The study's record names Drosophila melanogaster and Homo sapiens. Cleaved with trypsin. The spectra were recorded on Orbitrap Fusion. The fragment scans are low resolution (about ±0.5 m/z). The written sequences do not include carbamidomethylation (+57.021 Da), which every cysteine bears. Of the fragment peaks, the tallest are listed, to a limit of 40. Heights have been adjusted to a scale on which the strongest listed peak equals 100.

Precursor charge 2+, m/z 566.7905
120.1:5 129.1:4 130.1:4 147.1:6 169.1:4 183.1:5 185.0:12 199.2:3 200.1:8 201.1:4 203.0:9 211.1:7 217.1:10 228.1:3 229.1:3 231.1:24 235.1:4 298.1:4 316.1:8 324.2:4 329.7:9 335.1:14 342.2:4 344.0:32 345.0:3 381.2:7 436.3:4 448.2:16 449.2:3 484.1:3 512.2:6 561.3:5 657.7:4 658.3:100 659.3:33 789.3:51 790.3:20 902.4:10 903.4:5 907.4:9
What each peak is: 147.1 (y1 +K), 335.1 (y3 +GM), 448.2 (y4 +L), 561.3 (y5 +L), 658.3 (y6 +P), 329.7 (y6^2+), 789.3 (y7 +M), 902.4 (y8 +I), 231.1 (b2 +DD), 344.0 (b3 +I), 129.1 (y1-H2O), 203.0 (a2), 316.1 (a3), 449.2 (y4 M+1), 659.3 (y6 M+1), 790.3 (y7 M+1), 903.4 (y8 M+1)
Peptide matches: {"DDIMPLLGMK": "99%"}
Elemental formula: C49H85N11O15S2
Error: -0.3 ppm
Intensity explained: 74%
Bond coverage: 7 of 9
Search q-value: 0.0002